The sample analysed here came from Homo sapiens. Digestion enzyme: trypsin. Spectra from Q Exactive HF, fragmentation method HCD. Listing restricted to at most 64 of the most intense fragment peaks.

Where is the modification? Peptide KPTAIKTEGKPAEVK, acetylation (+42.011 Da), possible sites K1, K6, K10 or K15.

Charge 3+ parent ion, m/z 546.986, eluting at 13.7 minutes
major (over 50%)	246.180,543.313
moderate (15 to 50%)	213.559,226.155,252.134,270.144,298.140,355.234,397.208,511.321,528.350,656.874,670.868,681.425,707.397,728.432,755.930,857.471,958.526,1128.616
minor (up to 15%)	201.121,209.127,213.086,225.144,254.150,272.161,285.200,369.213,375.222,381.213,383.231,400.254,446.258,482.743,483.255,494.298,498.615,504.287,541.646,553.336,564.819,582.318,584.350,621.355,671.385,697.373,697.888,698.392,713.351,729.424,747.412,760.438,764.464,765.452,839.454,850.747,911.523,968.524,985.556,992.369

The modification must be on K6, not on K10, to fit y7 at 728.432, y8 at 857.471 and y9 at 958.526. Evidence: b2 at 226.155, b5 at 511.321 and y14 2+ at 755.930. Fits K6. Does not fit K1. On the basis of y2 at 246.180, y5 at 543.313 and y9 at 958.526, the site that fits is K6, not K15. Modification site K6, peptide KPTAIK(+42.01)TEGKPAEVK.

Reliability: 99%
Identified fragments: 209.127 (b2-NH3), 226.155 (b2), 246.180 (y2), 252.134 (internal PTA-H2O), 270.144 (internal PTA), 272.161 (y5 2+), 298.140 (internal PAE), 355.234 (internal AIK(+42.01)), 375.222 (y3), 381.213 (b4-NH3), 383.231 (b7-NH3 2+), 397.208 (internal PAEV), 446.258 (y4), 494.298 (b5-NH3), 504.287 (y14 3+), 511.321 (b5), 543.313 (y5), 553.336 (internal PTAIK(+42.01)), 564.819 (y10 2+), 621.355 (y11 2+), 656.874 (y12 2+), 681.425 (b6), 698.392 (y13-H2O 2+), 707.397 (y13 2+), 728.432 (y7), 747.412 (y14-NH3 2+), 755.930 (y14 2+), 764.464 (b7-H2O), 765.452 (b7-NH3), 839.454 (y8-H2O), 857.471 (y8), 911.523 (b8), 958.526 (y9), 968.524 (b9), 1128.616 (y10)